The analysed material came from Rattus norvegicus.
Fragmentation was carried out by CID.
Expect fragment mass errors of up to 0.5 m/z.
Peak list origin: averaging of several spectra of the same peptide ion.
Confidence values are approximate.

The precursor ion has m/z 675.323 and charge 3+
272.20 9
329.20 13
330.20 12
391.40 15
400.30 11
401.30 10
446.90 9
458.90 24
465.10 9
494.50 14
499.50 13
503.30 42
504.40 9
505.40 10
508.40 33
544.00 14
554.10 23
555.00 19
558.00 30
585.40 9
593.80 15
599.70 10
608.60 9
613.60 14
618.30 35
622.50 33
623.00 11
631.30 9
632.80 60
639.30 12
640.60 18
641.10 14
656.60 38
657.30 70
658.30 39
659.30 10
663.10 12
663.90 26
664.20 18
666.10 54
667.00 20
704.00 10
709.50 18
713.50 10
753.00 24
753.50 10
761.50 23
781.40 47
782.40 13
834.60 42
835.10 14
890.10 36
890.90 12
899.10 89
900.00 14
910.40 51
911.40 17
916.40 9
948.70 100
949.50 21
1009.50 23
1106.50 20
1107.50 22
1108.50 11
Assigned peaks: y2 272.20; y3 400.30; y4 503.30; y5 618.30; y6 781.40; y6²⁺ 391.40; y7 910.40; y8 1009.50; y8²⁺ 505.40; y11²⁺ 641.10; y12²⁺ 709.50; y14²⁺ 834.60; y15²⁺ 899.10; y16²⁺ 948.70; y16³⁺ 632.80; b8 916.40; b8²⁺ 458.90; b9²⁺ 508.40; b10²⁺ 558.00; b11²⁺ 622.50; b12²⁺ 704.00; b13²⁺ 761.50; a3 329.20; y4 M+1 504.40; y6 M+1 782.40; y7 M+1 911.40
Ranking: {"KVEYSHGDVVEYDCKPR": 0.99}
Mods: none; Theoretical neutral mass: 2022.9469 Da; Share of listed intensity explained: 52%